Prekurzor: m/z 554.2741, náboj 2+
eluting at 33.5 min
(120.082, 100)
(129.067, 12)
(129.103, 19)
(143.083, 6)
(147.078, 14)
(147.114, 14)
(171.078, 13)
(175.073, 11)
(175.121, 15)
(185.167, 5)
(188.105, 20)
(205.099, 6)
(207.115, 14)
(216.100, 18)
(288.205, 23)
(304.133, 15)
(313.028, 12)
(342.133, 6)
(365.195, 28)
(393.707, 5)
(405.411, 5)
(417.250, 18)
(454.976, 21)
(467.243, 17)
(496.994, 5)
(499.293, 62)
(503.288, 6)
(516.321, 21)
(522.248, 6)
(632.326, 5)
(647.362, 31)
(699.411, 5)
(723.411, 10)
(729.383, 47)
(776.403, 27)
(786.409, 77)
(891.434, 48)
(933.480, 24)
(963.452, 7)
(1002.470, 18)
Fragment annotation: immonium F 120.08, y(1)-H2O 129.10, a(2) 147.08, y(1) 147.11, b(2) 175.07, internal-FG 205.10, b(3)-H2O 304.13, internal-PED 342.13, y(6)++ 365.20, y(7)++ 393.71, y(8)++ 467.24, y(4) 503.29, y(5) 632.33, y(6) 729.38, y(7) 786.41, y(8) 933.48
Candidates, best first:
* SSFGPEDLQK: 99%
Elemental formula: C48H74N12O18; Measured neutral mass: 1106.534 Da

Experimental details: Origin (species): Homo sapiens. Precursor fragmentation: HCD.